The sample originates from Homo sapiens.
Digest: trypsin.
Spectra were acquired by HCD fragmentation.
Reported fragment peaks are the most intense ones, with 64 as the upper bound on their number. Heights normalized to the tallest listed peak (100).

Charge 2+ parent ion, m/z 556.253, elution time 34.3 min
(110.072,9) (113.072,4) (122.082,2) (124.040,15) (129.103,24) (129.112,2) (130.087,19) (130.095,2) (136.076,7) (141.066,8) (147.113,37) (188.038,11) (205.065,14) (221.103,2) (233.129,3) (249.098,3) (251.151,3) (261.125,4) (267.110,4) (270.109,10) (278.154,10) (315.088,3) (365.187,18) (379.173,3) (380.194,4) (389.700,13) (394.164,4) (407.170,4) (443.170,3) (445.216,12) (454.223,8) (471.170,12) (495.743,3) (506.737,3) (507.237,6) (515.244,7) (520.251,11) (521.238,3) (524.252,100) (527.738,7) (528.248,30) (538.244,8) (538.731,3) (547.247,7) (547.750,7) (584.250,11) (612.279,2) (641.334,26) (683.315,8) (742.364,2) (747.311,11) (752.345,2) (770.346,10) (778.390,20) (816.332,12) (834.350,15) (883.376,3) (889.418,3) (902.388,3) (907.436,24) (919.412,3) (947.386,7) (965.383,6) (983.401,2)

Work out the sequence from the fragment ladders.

Precursor m/z = 556.253, charge = 2+, neutral mass = 1110.491 Da.

y series | from C-terminus | start H2O + H+ (19.018):
y1 147.113: +128.095 = K
y2 278.154: +131.041 = M
y3 365.187: +87.033 = S
y4 528.248: +163.061 = Y
y5 641.334: +113.086 = L/I
y6 778.390: +137.056 = H
y7 907.436: +129.046 = E
The whole peptide (MH+) lies 204.06 above the last y ion, matching possibly G + M(+15.99)

Beginning at a proton (1.007), read the b ions from the N-terminus:
b2 205.065: +204.058 = possibly G + M(+15.99)
b4 471.170: +266.105 = possibly E + H
b5 584.250: +113.080 = L/I
b6 747.311: +163.061 = Y
b7 834.350: +87.039 = S
b8 965.383: +131.033 = M
Taking water and the last b ion from MH+ leaves 128.11 = K

Sequence with mass gaps: (204.058 Da)EHLYSMK. Leu and Ile weigh the same, so both are written L.

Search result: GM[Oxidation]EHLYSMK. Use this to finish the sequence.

204.058: GM[Oxidation], 204.057 by calculation
Whole peptide: calculated 1110.484 Da, measured 1110.491.

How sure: confident
Ion assignments:
immonium H	110.072
y1-H2O	129.103
y1-NH3	130.087
immonium Y	136.076
b2-CH4SO	141.066
y1	147.113
b2	205.065
internal EH-H2O	249.098
internal HL	251.151
y2-NH3	261.125
internal EH	267.110
b3-CH4SO	270.109
y2	278.154
y3	365.187
internal EHL	380.194
y6(2+)	389.700
b4-CH4SO	407.170
a4	443.170
y7-H2O(2+)	445.216
y7(2+)	454.223
b4	471.170
y8-CH4SO(2+)	495.743
b5-CH4SO	520.251
parent-CH4SO(2+)	524.252
y8(2+)	527.738
y4	528.248
parent-H2O(2+)	547.247
parent-H2O(2+) 13C	547.750
b5	584.250
y5	641.334
b6-CH4SO	683.315
b6	747.311
b7-CH4SO	770.346
y6	778.390
b7-H2O	816.332
b7	834.350
y7-H2O	889.418
y7	907.436
b8-H2O	947.386
b8	965.383